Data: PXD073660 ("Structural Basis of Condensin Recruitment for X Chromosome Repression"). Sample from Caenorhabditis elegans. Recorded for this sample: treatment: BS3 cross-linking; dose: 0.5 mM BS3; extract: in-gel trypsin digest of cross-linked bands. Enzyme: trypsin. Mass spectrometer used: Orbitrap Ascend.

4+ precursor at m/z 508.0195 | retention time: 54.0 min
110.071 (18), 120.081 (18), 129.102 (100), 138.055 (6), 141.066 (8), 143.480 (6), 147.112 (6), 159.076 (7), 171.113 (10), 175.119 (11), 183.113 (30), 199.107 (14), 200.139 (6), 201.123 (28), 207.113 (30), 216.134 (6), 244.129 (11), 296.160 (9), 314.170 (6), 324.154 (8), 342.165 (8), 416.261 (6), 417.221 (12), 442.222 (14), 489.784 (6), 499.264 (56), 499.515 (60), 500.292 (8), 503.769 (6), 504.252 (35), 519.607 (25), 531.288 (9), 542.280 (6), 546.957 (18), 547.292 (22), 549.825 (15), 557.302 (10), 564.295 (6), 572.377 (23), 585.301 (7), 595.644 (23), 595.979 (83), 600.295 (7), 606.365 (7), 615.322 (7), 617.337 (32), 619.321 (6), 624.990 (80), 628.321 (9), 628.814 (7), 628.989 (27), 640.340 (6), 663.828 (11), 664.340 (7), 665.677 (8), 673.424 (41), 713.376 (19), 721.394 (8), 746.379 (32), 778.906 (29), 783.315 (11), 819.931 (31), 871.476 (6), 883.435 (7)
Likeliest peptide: [Carbamidomethyl]-VSFGGVVKDSLHELSGGQR [medium, 80%]
Peak identities:
y1	175.119
y4	417.221
y5	504.252
y6	617.337
y7	746.379
y8	883.435
y8++	442.222
y10++	542.280
y13++	713.376
y16++	819.931
y16+++	546.957
y17+++	595.979
y18+++	624.990
b2	244.129
a1	129.102
a2	216.134
int SL-H2O	183.113
int SL	201.123
Imm-H	110.071
Imm-F	120.081
y16+++ isotope	547.292